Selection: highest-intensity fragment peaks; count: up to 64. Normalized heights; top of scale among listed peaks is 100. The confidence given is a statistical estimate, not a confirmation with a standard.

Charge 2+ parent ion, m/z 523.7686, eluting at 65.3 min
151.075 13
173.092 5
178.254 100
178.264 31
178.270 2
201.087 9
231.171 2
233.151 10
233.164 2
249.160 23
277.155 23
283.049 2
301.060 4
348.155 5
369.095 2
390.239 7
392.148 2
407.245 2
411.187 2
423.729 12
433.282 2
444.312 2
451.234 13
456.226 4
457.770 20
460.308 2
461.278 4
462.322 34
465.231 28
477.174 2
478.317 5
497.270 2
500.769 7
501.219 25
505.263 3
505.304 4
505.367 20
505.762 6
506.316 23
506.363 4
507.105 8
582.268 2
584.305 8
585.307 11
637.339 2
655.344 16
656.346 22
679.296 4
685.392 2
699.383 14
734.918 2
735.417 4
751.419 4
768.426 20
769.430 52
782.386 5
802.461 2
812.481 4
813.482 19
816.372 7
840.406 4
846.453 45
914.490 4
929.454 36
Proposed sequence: AEFPHSFLV
Certainty: high
Next best: none found
Mods: none; Theoretical neutral mass: 1045.5233 Da; Precursor mass error: -0.6 ppm; Share of listed intensity explained: 22%; Cleavages seen: 5 of 8; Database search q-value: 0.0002; Observed mass: 1045.523 Da; Order not shown by the fragments: A1-E2, P4-H5, S6-F7
Fragment annotation:
151.075 13 ?
173.092 5 a2
178.254 100 ?
178.264 31 ?
178.270 2 ?
201.087 9 b2
231.171 2 y2
233.151 10 ?
233.164 2 ?
249.160 23 ?
277.155 23 ?
283.049 2 ?
301.060 4 ?
348.155 5 b3
369.095 2 ?
390.239 7 ?
392.148 2 ?
407.245 2 ?
411.187 2 ?
423.729 12 y7++
433.282 2 ?
444.312 2 ?
451.234 13 ?
456.226 4 b8-H2O++
457.770 20 ?
460.308 2 ?
461.278 4 ?
462.322 34 ?
465.231 28 b8++
477.174 2 ?
478.317 5 ?
497.270 2 ?
500.769 7 ?
501.219 25 ?
505.263 3 ?
505.304 4 ?
505.367 20 ?
505.762 6 ?
506.316 23 ?
506.363 4 ?
507.105 8 ?
582.268 2 b5
584.305 8 ?
585.307 11 ?
637.339 2 ?
655.344 16 ?
656.346 22 ?
679.296 4 ?
685.392 2 ?
699.383 14 y6
734.918 2 ?
735.417 4 ?
751.419 4 ?
768.426 20 ?
769.430 52 ?
782.386 5 ?
802.461 2 ?
812.481 4 ?
813.482 19 ?
816.372 7 b7
840.406 4 ?
846.453 45 y7
914.490 4 ?
929.454 36 b8

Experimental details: The sample was sourced from Homo sapiens. Conditions of this sample: material: brain tumor tissue; clinical group: medulloblastoma; extract: HLA class I immunoprecipitation (W6/32). Protease: none. Instrument: Orbitrap Fusion Lumos (fragmentation by CID).